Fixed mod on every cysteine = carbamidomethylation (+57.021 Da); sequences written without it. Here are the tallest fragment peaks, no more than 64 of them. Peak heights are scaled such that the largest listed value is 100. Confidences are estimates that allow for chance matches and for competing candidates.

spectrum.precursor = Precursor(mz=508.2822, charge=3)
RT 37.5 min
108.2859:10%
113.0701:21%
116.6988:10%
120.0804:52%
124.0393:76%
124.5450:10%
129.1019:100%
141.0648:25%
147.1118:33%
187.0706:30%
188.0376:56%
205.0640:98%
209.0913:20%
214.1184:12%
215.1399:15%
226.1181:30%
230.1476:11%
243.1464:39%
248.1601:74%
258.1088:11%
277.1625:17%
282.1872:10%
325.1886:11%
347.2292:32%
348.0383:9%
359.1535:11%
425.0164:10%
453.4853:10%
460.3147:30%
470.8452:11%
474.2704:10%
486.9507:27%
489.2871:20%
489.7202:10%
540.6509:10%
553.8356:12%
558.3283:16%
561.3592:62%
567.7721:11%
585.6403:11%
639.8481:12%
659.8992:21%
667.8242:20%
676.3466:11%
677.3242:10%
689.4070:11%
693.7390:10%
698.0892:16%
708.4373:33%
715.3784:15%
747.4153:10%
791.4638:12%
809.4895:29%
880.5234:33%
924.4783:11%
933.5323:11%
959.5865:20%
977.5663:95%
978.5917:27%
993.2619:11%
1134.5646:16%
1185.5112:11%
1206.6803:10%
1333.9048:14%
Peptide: GM(+15.99)VNKPATFTIVTK (confidence 0.99)
Error: +1.5 ppm
Bond coverage: 10 of 13
Taxon: Homo sapiens
Measured neutral mass: 1521.825 Da
Marked peaks:
y1 147.1118
y2 248.1601
y3 347.2292
y4 460.3147
y5 561.3592
y6 708.4373
y7 809.4895
y8 880.5234
y9 977.5663
y9++ 489.2871
y12++ 659.8992
b2 205.0640
y1-H2O 129.1019
y2-H2O 230.1476
y7-H2O 791.4638
b2-CH4SO 141.0648
prec-CH4SO+++ 486.9507
int VN 214.1184
int TI 215.1399
int NK 243.1464
Imm-F 120.0804

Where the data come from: Derived from Homo sapiens. The study builds a mass spectrometry based draft of the human proteome from many human tissues, body fluids and cell lines, with the aim of detecting as many proteins as possible, including 'missing proteins'. These runs appear to be the adopted collection in which each sample was split into about 24 fractions, each measured separately. Peptide fragmentation: HCD.